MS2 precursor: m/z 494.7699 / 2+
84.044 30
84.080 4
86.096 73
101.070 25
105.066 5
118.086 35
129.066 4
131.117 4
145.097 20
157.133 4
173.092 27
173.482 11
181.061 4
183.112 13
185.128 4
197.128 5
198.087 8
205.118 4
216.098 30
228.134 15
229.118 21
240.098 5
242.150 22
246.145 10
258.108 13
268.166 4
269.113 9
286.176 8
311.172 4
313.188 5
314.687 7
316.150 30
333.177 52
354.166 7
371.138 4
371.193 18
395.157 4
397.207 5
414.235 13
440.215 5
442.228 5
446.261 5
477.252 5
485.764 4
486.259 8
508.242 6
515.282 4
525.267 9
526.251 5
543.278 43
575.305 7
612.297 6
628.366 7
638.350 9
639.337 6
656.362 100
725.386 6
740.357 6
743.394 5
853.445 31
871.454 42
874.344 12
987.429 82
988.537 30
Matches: {"TALQEISQV": 0.99}
Error: +1.6 ppm | Bond coverage: 7 of 8 | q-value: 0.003
Identified fragments: 118.086 -> y(1); 246.145 -> y(2); 333.177 -> y(3); 446.261 -> y(4); 575.305 -> y(5); 173.092 -> b(2); 286.176 -> b(3); 414.235 -> b(4); 543.278 -> b(5); 656.362 -> b(6); 743.394 -> b(7); 871.454 -> b(8); 228.134 -> y(2)-H2O; 229.118 -> y(2)-NH3; 316.150 -> y(3)-NH3; 268.166 -> b(3)-H2O; 397.207 -> b(4)-NH3; 525.267 -> b(5)-H2O; 526.251 -> b(5)-NH3; 638.350 -> b(6)-H2O; 639.337 -> b(6)-NH3; 725.386 -> b(7)-H2O; 853.445 -> b(8)-H2O; 145.097 -> a(2); 515.282 -> a(5); 628.366 -> a(6); 485.764 -> p-H2O^2; 486.259 -> p-NH3^2; 988.537 -> p; 157.133 -> int(AL-CO); 185.128 -> int(AL); 198.087 -> int(SQ-H2O); 216.098 -> int(SQ); 240.098 -> int(QE-H2O); 242.150 -> int(LQ); 258.108 -> int(QE); 313.188 -> int(ALQ); 371.193 -> int(LQE); 442.228 -> int(ALQE); 84.044 -> E-H2O immonium; 86.096 -> L/I immonium; 101.070 -> Q immonium

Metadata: In terms of species, the sample is from Homo sapiens. The sample: run type: fraction series; strain: SK-N-MC expressing HLA-A*02:01; material: cells; health: Ewing sarcoma; treatment: untreated; extract: HLA class I peptides (bb7.2 immunoprecipitation); fraction: 10. Which protease was used? None; the peptides were measured undigested. The mass spectrometer used for acquisition was Orbitrap Fusion.